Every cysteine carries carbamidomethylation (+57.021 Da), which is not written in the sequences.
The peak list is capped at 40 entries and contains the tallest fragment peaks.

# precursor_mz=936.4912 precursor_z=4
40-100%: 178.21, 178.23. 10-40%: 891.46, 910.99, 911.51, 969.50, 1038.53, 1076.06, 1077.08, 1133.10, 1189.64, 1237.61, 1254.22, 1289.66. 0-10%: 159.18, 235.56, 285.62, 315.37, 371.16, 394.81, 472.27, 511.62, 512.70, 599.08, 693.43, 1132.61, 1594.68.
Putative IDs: {"FATHGAALTVK[GG]NLSPVVSNELLEQAFSQFGPVEK": "toss-up"}
Observed mass: 3741.936 Da
What each peak is:
* 472.27 = y4
* 891.46 = y8
* 1038.53 = y9
* 1237.61 = y11
* 969.50 = b10
* 910.99 = b17(2+)
* 1076.06 = b20(2+)
* 1132.61 = b21(2+)

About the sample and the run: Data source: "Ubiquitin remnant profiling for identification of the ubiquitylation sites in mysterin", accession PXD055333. Sample: Homo sapiens. Recorded for this sample: strain: HEK293T; material: cells; genotype: mysterin RING finger mutant (H4014N) overexpression; extract: K-ε-GG ubiquitin remnant peptide enrichment. enzyme=trypsin. MS2 spectra: HCD, acquired on Orbitrap Fusion Lumos.